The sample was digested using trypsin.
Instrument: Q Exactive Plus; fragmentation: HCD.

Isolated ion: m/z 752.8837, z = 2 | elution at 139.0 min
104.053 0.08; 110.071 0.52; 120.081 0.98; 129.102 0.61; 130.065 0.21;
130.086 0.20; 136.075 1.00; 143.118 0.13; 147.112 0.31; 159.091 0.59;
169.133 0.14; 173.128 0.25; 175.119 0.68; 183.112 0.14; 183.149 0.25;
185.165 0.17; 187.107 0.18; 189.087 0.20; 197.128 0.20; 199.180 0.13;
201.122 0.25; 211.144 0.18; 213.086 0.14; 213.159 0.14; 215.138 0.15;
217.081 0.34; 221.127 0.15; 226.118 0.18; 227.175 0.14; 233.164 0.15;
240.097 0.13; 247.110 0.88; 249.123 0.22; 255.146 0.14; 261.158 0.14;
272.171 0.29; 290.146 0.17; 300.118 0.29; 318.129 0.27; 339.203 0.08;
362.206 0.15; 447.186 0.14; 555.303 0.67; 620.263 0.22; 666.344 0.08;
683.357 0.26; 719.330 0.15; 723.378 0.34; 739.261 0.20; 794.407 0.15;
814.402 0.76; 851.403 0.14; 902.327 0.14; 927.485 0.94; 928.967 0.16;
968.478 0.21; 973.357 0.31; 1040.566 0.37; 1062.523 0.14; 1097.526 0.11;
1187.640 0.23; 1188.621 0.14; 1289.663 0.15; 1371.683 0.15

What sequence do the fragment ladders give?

The 2+ precursor at m/z 752.8837 corresponds to a neutral mass of 1503.753 Da.

Here is the y series, read from the C-terminus and starting from water plus a proton (19.018):
y1 175.119: +156.101 = R
y2 272.171: +97.052 = P
y4 555.303: +283.132 = a gap that may be P + W (this step gives no order)
y5 683.357: +128.054 = Q
y6 814.402: +131.045 = M
y7 927.485: +113.083 = L/I
y8 1040.566: +113.081 = L/I
y9 1187.640: +147.074 = F
Subtract the last y ion from the whole peptide (MH+): 317.12 = a gap that may be M + W (this step gives no order)

b series (read from the N-terminus; start 1.007, a proton):
b2 217.081: +216.074 = a gap that may be D + T, or E + S (this step gives no order)
b3 318.129: +101.048 = T

These steps get as far as [216.074]TFLLMQ[283.132]PR, leaving the gaps open. Any L could be I.

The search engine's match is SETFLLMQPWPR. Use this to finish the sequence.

Gap 216.074 -> SE (216.075)
Gap 283.132 -> PW (283.132)
Whole peptide: calculated 1503.754 Da, measured 1503.753.

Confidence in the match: 0.99
Annotation: 175.119 (y1+ +R), 272.171 (y2+ +P), 555.303 (y4+ +PW), 683.357 (y5+ +Q), 814.402 (y6+ +M), 927.485 (y7+ +L), 1040.566 (y8+ +L), 1187.640 (y9+ +F), 217.081 (b2+ +SE), 318.129 (b3+ +T), 255.146 (y2-NH3+), 300.118 (b3-H2O+), 447.186 (b4-H2O+), 189.087 (a2+), 199.180 (LL-CO internal), 221.127 (TF-CO internal), 226.118 (QP internal), 227.175 (LL internal), 233.164 (FL-CO internal), 249.123 (TF internal), 261.158 (FL internal), 362.206 (TFL internal), 104.053 (Imm-M), 120.081 (Imm-F), 159.091 (Imm-W)